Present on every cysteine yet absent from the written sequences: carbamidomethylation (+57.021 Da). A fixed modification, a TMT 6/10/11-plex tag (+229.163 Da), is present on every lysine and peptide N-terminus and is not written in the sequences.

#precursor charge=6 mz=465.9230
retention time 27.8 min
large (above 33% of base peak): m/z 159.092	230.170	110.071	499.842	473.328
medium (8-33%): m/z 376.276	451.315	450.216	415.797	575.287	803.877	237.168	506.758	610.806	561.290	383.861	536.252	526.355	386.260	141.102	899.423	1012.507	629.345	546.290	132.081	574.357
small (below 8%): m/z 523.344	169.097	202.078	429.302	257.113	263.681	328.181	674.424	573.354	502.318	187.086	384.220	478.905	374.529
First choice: GVCHTDLHAVDGDWPAKPK, confident, 99%
Formula: C116[13C]12H199N30[15N]3O34S; Precursor error: +1.9 ppm; Share of listed intensity explained: 84%; Bond coverage: 13 of 18; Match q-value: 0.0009; Residues whose order the peaks leave open: G1-V2, H4-D6, V10-D11, G12-D13
Marked peaks:
m/z 159.092: imm. W
m/z 230.170: intact tag
m/z 110.071: imm. H
m/z 499.842: y5++
m/z 473.328: y2
m/z 376.276: y1
m/z 451.315: y4++
m/z 450.216: b6++
m/z 415.797: y3++
m/z 575.287: b8++
m/z 803.877: b13++
m/z 237.168: y2++
m/z 506.758: b7++
m/z 610.806: b9++
m/z 383.861: b8+++
m/z 536.252: b13+++
m/z 526.355: PAK internal
m/z 386.260: b2
m/z 141.102: PA-CO internal
m/z 899.423: b6
m/z 1012.507: b7
m/z 546.290: b3
m/z 169.097: PA internal
m/z 429.302: AK internal
m/z 478.905: b11+++

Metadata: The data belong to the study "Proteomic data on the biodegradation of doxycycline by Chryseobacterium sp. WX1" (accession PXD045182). The sample originates from Chryseobacterium sp. P567. Recorded for this sample: strain: WX1; material: cells; time: 24 h; medium: doxycycline degradation medium. The enzyme used for digestion was trypsin. Fragmentation: HCD; instrument: Orbitrap Exploris 480.